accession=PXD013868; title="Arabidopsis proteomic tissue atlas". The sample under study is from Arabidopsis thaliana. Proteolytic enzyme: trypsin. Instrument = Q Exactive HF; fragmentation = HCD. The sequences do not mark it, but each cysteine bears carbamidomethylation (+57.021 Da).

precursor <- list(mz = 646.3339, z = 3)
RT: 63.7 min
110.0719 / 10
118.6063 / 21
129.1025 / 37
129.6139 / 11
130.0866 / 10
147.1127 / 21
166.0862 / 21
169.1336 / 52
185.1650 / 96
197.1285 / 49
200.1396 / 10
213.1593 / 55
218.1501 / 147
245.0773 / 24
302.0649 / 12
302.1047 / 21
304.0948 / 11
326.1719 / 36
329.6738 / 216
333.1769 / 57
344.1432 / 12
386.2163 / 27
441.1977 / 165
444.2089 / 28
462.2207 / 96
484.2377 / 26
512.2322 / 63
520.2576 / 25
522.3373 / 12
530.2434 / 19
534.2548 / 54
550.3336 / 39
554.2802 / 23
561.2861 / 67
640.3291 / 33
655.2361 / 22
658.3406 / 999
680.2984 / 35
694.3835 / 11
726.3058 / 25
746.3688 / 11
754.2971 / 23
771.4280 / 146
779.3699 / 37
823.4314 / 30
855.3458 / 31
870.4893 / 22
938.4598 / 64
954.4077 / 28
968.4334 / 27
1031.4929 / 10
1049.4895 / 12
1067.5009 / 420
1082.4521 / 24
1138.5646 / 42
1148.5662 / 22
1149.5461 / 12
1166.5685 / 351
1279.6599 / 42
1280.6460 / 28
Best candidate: VLTVHGSEDEVIPVEDAK
Confidence in the match: high
Other possibilities: none
Modifications: none | Monoisotopic mass: 1935.9789 Da | Mass error: +0.5 ppm | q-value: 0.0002 | Neutral mass: 1935.980 Da | Order taken from the database: V1-L2, T3-H5, G6-S7
Identified fragments:
658.3406 y6
1067.5009 b10
1166.5685 b11
329.6738 y6(2+)
441.1977 int(PVED)
218.1501 y2
771.4280 y7
462.2207 y4
185.1650 a2
561.2861 y5
938.4598 b9
512.2322 int(PVEDA)
333.1769 y3
213.1593 b2
534.2548 b10(2+)
169.1336 int(PV-CO)
197.1285 int(PV)
1279.6599 b12
550.3336 b5
129.1025 y1-H2O
326.1719 int(PVE)
640.3291 b12(2+)
823.4314 b8
444.2089 y4-H2O
386.2163 y7(2+)
245.0773 int(ED)
870.4893 y8
1148.5662 b11-H2O
147.1127 y1
344.1432 int(DEV)
522.3373 a5
1049.4895 b10-H2O
694.3835 b7
130.0866 y1-NH3
200.1396 y2-H2O
110.0719 imm(H)